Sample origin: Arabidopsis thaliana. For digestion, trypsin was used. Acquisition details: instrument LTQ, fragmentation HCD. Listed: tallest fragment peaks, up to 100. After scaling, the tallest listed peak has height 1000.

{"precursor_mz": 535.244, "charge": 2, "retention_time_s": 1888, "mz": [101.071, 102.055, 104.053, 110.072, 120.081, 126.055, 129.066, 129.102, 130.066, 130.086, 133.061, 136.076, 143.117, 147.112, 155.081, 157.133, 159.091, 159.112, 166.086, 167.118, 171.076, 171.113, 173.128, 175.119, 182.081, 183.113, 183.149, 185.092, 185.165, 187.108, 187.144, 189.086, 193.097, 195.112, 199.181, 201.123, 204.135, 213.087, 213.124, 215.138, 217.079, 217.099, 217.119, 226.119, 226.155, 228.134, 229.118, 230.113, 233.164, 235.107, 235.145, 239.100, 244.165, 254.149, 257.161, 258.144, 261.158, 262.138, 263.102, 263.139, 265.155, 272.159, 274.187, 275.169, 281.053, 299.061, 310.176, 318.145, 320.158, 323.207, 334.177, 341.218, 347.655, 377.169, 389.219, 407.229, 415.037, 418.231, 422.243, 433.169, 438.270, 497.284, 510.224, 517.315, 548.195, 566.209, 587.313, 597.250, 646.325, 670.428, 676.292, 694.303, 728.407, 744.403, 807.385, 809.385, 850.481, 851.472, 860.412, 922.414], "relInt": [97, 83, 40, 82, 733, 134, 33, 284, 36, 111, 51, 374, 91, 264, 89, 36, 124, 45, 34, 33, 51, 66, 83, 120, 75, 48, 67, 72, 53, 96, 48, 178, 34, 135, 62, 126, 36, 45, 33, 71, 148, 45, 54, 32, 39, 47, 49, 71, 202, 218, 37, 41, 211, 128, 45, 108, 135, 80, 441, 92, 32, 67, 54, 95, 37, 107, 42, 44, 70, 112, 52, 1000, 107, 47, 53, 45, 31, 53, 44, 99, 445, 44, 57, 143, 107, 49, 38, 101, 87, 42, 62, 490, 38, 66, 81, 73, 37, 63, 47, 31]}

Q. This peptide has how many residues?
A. 9 residues.

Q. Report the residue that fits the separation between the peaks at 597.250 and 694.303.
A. With a residue mass of 97.053, proline (P) matches the gap of 97.053.

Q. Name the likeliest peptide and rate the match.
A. FDLPGYDDK (0.99)

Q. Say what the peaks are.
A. 120.081 = imm(F), 694.303 = y6, 263.102 = b2, 136.076 = imm(Y), 129.102 = y1-H2O, 147.112 = y1, 235.107 = a2, 130.086 = y1-NH3, 347.655 = y6 2+, 548.195 = int. PGYDD, 597.250 = y5, 433.169 = int. PGYD, 807.385 = y7, 262.138 = y2, 676.292 = y6-H2O, 377.169 = y3, 318.145 = int. PGY, 922.414 = y8